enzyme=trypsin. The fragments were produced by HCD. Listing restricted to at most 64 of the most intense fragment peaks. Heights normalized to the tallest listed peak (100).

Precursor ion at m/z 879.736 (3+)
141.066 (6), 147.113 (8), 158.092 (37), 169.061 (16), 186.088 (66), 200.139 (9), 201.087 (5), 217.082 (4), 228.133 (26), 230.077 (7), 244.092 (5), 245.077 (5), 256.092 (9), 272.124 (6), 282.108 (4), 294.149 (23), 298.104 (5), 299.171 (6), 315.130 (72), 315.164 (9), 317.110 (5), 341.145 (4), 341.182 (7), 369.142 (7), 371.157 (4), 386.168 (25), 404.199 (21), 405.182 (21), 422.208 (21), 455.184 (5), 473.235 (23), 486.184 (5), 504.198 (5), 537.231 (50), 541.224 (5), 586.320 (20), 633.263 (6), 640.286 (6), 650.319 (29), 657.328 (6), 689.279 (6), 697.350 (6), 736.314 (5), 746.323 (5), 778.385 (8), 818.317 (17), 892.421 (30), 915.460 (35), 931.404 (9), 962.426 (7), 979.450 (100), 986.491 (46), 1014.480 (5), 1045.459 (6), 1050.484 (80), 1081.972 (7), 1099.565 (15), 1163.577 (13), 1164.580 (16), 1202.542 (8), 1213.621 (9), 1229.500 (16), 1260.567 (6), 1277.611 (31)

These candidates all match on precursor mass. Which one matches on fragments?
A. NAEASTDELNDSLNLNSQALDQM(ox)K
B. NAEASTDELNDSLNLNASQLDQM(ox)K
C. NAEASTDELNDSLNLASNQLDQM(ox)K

Result: C, NAEASTDELNDSLNLASNQLDQM(ox)K.

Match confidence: near certain, 99%
Fragment assignments:
| m/z | ion |
|---|---|
| 979.450 | y8 |
| 1050.484 | y9 |
| 315.130 | b3 |
| 186.088 | b2 |
| 537.231 | y4 |
| 986.491 | y9-CH4SO |
| 158.092 | a2 |
| 915.460 | y8-CH4SO |
| 1277.611 | y11 |
| 892.421 | y7 |
| 650.319 | y5 |
| 228.133 | internal LN |
| 386.168 | b4 |
| 294.149 | y2 |
| 473.235 | y4-CH4SO |
| 404.199 | y3-H2O |
| 405.182 | y3-NH3 |
| 422.208 | y3 |
| 586.320 | y5-CH4SO |
| 818.317 | b8 |
| 1229.500 | b12-H2O |
| 1164.580 | y10 isotope |
| 169.061 | b2-NH3 |
| 1163.577 | y10 |
| 1213.621 | y11-CH4SO |
| 931.404 | b9 |
| 200.139 | internal LN-CO |
| 778.385 | y6 |
| 147.113 | y1 |
| 962.426 | y8-NH3 |
| 369.142 | b4-NH3 |
| 230.077 | internal ND |
| 1045.459 | b10 |
| 272.124 | internal AEA |
| 299.171 | internal NLA |
| 689.279 | b7 |
| 455.184 | b5-H2O |
| 298.104 | b3-NH3 |
| 201.087 | internal AE |
| 245.077 | internal DE |
| 317.110 | internal NDS |
| 244.092 | internal DQ |
| 217.082 | internal TD |